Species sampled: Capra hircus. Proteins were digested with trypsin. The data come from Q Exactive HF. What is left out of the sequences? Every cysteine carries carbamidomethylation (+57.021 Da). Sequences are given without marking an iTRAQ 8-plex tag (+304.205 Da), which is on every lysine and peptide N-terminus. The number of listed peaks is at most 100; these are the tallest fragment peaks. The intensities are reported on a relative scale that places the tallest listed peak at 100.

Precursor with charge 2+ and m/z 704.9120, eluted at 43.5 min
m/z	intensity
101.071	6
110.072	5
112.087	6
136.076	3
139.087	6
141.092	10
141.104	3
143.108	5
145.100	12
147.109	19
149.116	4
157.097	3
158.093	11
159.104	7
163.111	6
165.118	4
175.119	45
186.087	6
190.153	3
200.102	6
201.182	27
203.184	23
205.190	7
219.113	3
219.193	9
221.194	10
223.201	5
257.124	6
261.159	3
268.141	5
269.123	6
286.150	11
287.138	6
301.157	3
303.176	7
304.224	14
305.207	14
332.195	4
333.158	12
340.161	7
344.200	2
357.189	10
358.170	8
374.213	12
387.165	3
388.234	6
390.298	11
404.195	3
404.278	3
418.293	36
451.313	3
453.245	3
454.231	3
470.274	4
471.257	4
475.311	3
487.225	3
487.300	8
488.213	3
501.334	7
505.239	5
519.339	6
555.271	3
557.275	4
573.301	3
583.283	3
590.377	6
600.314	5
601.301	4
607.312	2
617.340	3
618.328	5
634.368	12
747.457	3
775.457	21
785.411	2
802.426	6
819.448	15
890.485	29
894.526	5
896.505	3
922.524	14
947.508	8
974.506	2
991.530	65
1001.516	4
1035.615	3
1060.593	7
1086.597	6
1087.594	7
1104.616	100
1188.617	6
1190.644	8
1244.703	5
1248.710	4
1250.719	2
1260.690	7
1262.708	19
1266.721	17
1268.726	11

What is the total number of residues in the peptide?
Residue count: 10.

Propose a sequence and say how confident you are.
LTANAFLAQR - 0.99

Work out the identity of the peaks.
991.53: y9+
175.12: y1+
418.29: b1+
890.49: y8+
775.46: b5+
819.45: y7+
922.52: b6+
374.21: y3+
634.37: y5+
286.15: y2-NH3+
158.09: y1-NH3+
390.30: a1+
357.19: y3-NH3+
358.17: internal TANA
487.30: y4+
303.18: y2+
501.33: b2-H2O+
112.09: R-NH3 immonium
257.12: internal ANA
802.43: y7-NH3+
101.07: Q immonium
519.34: b2+
590.38: b3+
470.27: y4-NH3+
332.20: internal AFL
1035.62: b7+
617.34: y5-NH3+
974.51: y9-NH3+